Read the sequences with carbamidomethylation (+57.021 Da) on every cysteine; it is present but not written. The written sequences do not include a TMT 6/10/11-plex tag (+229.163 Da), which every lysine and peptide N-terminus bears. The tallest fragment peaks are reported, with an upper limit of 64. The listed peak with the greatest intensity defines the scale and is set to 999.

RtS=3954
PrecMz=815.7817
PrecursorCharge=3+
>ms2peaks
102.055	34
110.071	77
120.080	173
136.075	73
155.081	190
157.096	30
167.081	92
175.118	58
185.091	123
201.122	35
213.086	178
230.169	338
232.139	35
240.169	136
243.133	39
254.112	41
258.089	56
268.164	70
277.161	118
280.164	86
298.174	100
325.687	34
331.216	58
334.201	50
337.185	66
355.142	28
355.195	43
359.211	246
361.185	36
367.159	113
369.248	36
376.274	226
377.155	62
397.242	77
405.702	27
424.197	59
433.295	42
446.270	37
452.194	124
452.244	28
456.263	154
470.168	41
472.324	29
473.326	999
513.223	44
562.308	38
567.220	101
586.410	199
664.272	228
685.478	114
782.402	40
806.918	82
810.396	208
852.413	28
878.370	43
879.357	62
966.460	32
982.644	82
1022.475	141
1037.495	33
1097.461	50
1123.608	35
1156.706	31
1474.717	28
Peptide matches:
  EPPPCPDPGISSPSIVLPK - 99%
Precursor mass error: -6.5 ppm; Share of listed intensity explained: 61%; Observed mass: 2444.323 Da
Assigned peaks:
immonium E 102.06
tag ion 230.17
int. PGI 268.16
int. PSI-H2O 280.16
int. PSI 298.17
a1 331.22
int. PPC 355.14
int. PGIS 355.20
b1 359.21
int. PDPG 367.16
y1 376.27
int. PSIV 397.24
int. PPPC 452.19
b2 456.26
int. PCPD 470.17
y2 473.33
int. PPCPD 567.22
y3 586.41
int. PPPCPD 664.27
y4 685.48
a5 782.40
b5 810.40
y7 982.64
b7 1022.48
y9 1156.71

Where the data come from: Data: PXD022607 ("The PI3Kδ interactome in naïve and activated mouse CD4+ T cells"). Species sampled: Mus musculus. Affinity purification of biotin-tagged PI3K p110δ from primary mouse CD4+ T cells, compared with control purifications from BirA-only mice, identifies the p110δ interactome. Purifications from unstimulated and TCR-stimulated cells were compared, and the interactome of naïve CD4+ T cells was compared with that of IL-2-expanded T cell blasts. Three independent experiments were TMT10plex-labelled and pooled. Recorded for this sample: material: CD4+ T cell blasts; extract: streptavidin affinity purification; mixed: p110δ-AviTag vs control pull-down, unstimulated vs TCR-stimulated. Proteins were digested with trypsin. Data were collected with HCD fragmentation on Q Exactive Plus.